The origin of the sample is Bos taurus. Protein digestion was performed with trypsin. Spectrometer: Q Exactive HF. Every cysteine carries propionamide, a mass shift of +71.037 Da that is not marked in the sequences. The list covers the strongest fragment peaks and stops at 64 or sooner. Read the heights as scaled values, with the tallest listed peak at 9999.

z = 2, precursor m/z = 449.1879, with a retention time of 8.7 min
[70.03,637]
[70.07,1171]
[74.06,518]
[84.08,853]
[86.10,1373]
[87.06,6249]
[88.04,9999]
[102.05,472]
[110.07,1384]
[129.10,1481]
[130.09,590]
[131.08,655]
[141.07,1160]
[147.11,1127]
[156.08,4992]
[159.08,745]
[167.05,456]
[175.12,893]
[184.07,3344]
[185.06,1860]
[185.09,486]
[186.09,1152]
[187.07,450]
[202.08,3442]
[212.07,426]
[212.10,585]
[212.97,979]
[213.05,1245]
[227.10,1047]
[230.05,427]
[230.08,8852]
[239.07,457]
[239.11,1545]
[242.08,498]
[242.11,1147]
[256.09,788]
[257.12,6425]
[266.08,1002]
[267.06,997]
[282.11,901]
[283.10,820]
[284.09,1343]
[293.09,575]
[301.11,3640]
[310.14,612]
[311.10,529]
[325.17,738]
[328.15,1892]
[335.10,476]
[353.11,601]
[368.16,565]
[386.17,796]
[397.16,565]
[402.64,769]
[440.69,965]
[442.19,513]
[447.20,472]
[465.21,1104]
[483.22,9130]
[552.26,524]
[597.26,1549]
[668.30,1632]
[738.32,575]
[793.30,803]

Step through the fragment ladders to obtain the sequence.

With m/z 449.1879 and charge 2+, the precursor has a neutral mass of 896.361 Da.

Beginning at water plus a proton (19.018), read the y ions from the C-terminus:
y1 156.08: +137.06 = H
y2 257.12: +101.04 = T
y3 386.17: +129.05 = E
y4 483.22: +97.05 = P
y5 597.26: +114.04 = N
y6 668.30: +71.04 = A
From the last y ion to the whole peptide (MH+): 229.07 = perhaps D + N (order unknown)

b-ion ladder, read starting at the N-terminus, from a single proton (1.007):
b2 230.08: +229.07 = perhaps D + N (order unknown)
b3 301.11: +71.03 = A

So far the sequence reads <229.07>ANPETH, with masses in place of the unread parts.

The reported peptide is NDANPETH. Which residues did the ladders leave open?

229.07 Da is ND, whose residues add up to 229.070.
The whole peptide comes to 896.362 Da, against 896.361 measured.

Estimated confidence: 99%
Fragment ions: Imm-D at 88.04 | y4 at 483.22 | b2 at 230.08 | y2 at 257.12 | a1 at 87.06 | y1 at 156.08 | b3 at 301.11 | a2 at 202.08 | PET internal at 328.15 | y6 at 668.30 | y5 at 597.26 | y2-H2O at 239.11 | Imm-H at 110.07 | b3-NH3 at 284.09 | b2-NH3 at 213.05 | Imm-P at 70.07 | AN internal at 186.09 | y4++ at 242.11 | y4-H2O at 465.21 | PE internal at 227.10 | b3-H2O at 283.10 | y3 at 386.17 | DA-CO internal at 159.08 | PET-H2O internal at 310.14 | NP internal at 212.10 | y3-H2O at 368.16 | Imm-T at 74.06 | NPET internal at 442.19 | Imm-E at 102.05 | DA internal at 187.07 | b2-H2O at 212.07